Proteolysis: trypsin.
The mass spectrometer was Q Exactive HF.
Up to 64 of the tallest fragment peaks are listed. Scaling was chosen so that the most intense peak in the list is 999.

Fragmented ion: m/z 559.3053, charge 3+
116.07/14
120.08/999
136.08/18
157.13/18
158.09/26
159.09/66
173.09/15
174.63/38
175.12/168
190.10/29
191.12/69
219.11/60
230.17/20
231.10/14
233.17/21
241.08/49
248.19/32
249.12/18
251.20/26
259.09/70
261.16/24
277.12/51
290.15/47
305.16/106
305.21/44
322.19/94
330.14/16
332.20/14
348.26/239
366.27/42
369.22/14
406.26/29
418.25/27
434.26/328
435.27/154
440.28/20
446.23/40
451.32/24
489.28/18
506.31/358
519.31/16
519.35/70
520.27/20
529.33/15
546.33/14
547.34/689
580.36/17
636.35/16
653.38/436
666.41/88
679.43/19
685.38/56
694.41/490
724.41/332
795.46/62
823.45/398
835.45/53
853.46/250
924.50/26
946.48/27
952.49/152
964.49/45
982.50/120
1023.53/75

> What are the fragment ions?
y1 +R = 175.12 | y2 +F = 322.19 | y3 +I = 435.27 | y4 +A = 506.31 | y5 +F = 653.38 | y6 +A = 724.41 | y7 +E = 853.46 | y8 +E = 982.50 | b1 +[TMTpro]-E = 434.26 | b2 +L = 547.34 | b3 +F = 694.41 | b4 +E = 823.45 | b5 +E = 952.49 | b6 +A = 1023.53 | y1-NH3 = 158.09 | y2-NH3 = 305.16 | y3-NH3 = 418.25 | y4-NH3 = 489.28 | y5-NH3 = 636.35 | y7-H2O = 835.45 | y8-H2O = 964.49 | b2-H2O = 529.33 | a1 = 406.26 | a2 = 519.35 | a3 = 666.41 | a4 = 795.46 | a5 = 924.50 | int. AF-CO = 191.12 | int. AF = 219.11 | int. EE-CO = 231.10 | int. LF-CO = 233.17 | int. EE-H2O = 241.08 | int. FE-CO = 249.12 | int. EE = 259.09 | int. LF = 261.16 | int. FE = 277.12 | int. AFA = 290.15 | int. FAI = 332.20 | immonium F = 120.08 | whole tag = 305.21

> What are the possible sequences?
* [TMTpro]-ELFEEAFAIFR (99%)

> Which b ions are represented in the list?
b1, b2, b3, b4, b5 and b6.

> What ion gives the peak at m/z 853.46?
Peak at m/z 853.46, assigned y7: the last 7 residues (EAFAIFR), charge 1+.